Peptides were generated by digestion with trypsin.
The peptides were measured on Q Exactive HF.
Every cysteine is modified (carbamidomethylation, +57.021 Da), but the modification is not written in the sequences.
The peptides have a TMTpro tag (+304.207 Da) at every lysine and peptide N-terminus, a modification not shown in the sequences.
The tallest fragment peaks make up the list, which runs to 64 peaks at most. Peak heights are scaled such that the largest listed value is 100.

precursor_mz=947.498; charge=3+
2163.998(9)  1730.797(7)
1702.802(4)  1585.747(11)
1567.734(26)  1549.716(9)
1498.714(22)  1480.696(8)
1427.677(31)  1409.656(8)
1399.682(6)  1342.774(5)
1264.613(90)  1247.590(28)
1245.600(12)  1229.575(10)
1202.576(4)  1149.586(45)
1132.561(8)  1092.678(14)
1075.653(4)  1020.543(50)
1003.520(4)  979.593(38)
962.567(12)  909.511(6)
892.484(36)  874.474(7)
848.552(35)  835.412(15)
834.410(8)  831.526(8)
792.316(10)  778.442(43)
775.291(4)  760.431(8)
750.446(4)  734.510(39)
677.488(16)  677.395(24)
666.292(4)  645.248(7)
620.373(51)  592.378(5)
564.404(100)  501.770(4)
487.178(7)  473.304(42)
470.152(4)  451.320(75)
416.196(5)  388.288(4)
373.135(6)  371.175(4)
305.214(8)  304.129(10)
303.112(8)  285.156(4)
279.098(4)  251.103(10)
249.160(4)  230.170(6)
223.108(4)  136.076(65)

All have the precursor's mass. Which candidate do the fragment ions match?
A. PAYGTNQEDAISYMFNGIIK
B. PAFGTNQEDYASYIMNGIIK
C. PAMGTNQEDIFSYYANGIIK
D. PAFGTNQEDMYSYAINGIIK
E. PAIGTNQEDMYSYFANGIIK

B, PAFGTNQEDYASYIMNGIIK.

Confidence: 99%
Marked peaks: {"y2": 564.404, "b9": 1264.613, "y1": 451.320, "immonium Y": 136.076, "b3": 620.373, "b7": 1020.543, "b8": 1149.586, "b5": 778.442, "b2": 473.304, "y4": 734.510, "y6": 979.593, "b6": 892.484, "y5": 848.552, "b10": 1427.677, "b9-17": 1247.590, "b12-18": 1567.734, "b4": 677.395, "b11": 1498.714, "y3": 677.488, "y7": 1092.678, "y6-17": 962.567, "b12": 1585.747, "SY internal": 251.103, "b17": 2163.998, "b8-17": 1132.561, "MNG internal": 303.112, "y5-17": 831.526, "b10-18": 1409.656, "cleaved tag": 305.214, "b5-18": 760.431, "b11-18": 1480.696, "NQED internal": 487.178, "b13-18": 1730.797, "b6-18": 874.474, "QED internal": 373.135, "a10": 1399.682, "IMNG internal": 416.196, "y9": 1342.774, "a3": 592.378, "y7-17": 1075.653, "NGI internal": 285.156, "b7-17": 1003.520, "SY-28 internal": 223.108, "DY internal": 279.098, "a5": 750.446}